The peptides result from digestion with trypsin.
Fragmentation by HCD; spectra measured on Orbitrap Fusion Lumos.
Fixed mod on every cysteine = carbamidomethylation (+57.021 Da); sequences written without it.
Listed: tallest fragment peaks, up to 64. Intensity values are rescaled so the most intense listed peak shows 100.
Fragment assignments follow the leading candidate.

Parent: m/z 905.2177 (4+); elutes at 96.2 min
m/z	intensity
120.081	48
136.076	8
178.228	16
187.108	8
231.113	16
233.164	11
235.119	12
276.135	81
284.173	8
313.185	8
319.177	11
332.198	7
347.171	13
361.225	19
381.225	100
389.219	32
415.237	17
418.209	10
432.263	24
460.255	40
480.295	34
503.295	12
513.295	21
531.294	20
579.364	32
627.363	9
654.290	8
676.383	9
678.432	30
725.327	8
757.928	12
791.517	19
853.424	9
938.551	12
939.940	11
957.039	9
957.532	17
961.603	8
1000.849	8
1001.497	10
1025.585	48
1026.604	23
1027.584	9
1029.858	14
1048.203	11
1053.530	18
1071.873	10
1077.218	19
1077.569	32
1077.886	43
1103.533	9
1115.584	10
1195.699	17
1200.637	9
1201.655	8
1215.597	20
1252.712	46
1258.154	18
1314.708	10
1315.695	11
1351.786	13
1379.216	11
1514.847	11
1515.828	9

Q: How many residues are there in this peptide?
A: Number of residues: 33.

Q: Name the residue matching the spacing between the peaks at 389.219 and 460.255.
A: The two peaks differ by 71.036; this matches alanine (A), residue mass 71.037.

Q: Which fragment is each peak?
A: 284.17: y2, 381.23: y3, 480.30: y4, 579.36: y5, 678.43: y6, 791.52: y7, 938.55: y8, 1025.59: y9, 513.30: y9^2+, 1195.70: y11, 1252.71: y12, 1351.79: y13, 1514.85: y14, 757.93: y14^2+, 957.04: y17^2+, 1200.64: y21^2+, 1258.15: y22^2+, 1314.71: y23^2+, 1379.22: y24^2+, 1000.85: y26^3+, 1029.86: y27^3+, 1053.53: y28^3+, 1077.22: y29^3+, 276.14: b3, 389.22: b4, 460.26: b5, 531.29: b6, 1103.53: b11, 361.23: a4, 432.26: a5, 235.12: int(PH), 332.20: int(AFL), 120.08: F immonium, 136.08: Y immonium, 957.53: y17^2+ isotope

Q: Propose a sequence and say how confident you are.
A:
- GAFLAASDQELDCDVLRLEYVGGISM[+15.9949]LVVVPHK [confident]